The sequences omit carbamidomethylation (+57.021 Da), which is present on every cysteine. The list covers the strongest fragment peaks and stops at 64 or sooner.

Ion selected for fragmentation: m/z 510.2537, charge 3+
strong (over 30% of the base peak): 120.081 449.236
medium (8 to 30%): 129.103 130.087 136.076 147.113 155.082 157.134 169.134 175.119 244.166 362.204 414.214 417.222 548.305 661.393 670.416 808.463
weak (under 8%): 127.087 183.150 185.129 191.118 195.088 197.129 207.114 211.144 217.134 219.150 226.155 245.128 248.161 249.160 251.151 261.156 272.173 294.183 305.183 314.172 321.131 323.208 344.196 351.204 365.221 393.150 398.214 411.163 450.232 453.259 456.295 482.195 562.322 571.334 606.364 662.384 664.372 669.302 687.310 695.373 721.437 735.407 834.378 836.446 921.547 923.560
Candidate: YIHGN[Deamidated]TFFVSGGTK
Estimated probability: 95%
Could also be: none in contention
Molecular formula: C71H101N17O21; Monoisotopic mass: 1527.7358 Da; Precursor mass error: +2.3 ppm; Matched intensity: 51%; Bond coverage: 9 of 13; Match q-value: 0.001; Neutral mass: 1527.739 Da; Order not fixed by the main ion series: Y1-H3, G4-T6
Labelled peaks: [(120.081, "immonium F"), (129.103, "y1-H2O"), (130.087, "y1-NH3"), (136.076, "immonium Y"), (147.113, "y1"), (195.088, "internal-HG"), (248.161, "y2"), (249.160, "a2"), (251.151, "internal-IH"), (305.183, "y3"), (344.196, "y4-H2O"), (362.204, "y4"), (411.163, "internal-HGN[Deamidated]T"), (414.214, "b3"), (449.236, "y5"), (548.305, "y6"), (669.302, "b6-H2O"), (687.310, "b6"), (695.373, "y7"), (834.378, "b7")]

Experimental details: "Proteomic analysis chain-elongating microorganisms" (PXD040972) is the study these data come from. Conditions of this sample: organism: Clostridium kluyveri-dominated enrichment culture; material: cell pellet; medium: mineral medium. The digest was prepared with trypsin. Run on Q Exactive, fragmented with HCD.